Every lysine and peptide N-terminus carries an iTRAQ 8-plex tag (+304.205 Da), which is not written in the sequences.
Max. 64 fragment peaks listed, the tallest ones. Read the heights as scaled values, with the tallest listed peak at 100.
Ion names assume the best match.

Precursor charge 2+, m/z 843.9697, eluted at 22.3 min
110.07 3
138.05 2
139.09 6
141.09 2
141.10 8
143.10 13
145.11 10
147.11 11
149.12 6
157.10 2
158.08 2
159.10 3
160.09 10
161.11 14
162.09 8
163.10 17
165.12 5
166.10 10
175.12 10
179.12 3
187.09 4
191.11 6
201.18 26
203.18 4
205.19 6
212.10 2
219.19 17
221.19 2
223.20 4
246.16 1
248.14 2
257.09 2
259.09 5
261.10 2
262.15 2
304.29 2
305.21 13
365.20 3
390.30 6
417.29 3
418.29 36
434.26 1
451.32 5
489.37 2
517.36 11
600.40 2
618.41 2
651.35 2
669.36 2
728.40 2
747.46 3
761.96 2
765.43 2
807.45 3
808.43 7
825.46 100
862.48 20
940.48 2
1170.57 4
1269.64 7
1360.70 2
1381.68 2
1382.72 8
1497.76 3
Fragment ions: 825.46 y8, 418.29 b1, 862.48 b5, 305.21 intact tag, 517.36 b2, 175.12 y1, 808.43 y8-NH3, 1269.64 y12, 390.30 a1, 1170.57 y11, 807.45 y8-H2O, 747.46 b4, 618.41 b3, 728.40 y7, 600.40 b3-H2O, 940.48 y9, 489.37 a2, 246.16 y2
Likeliest peptide: IVTEDPPASLNAR
Confidence: confident, 99%
Modifications: only the fixed ones
Formula: C66[13C]7H123N20[15N]O24
Monoisotopic mass: 1685.9255 Da
Error: -0.4 ppm
Intensity explained: 48%
Bonds covered: 8 of 12
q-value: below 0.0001
Residues whose order the peaks leave open: P7-N11

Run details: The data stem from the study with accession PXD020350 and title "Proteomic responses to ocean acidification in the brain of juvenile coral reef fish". This one is from Acanthochromis polyacanthus. Whole brain proteins from AllPrep flow-through, acetone precipitated, urea lysis, trypsin digestion, Sep-Pak desalting, iTRAQ 8-plex labelling of pooled samples, SCX fractionation into 15 fractions, nanoLC-MS/MS on Q Exactive HF, positive mode, top-10 HCD, three technical replicates. The sample: material: whole brain; time: juvenile, 5 weeks old; extract: protein, tryptic peptides, SCX fractionated; mixed channels: control and elevated CO2 (short-term, long-term, inter-generational) for sensitive and tolerant parental phenotypes. Protein digestion was performed with trypsin. Spectra from Q Exactive HF.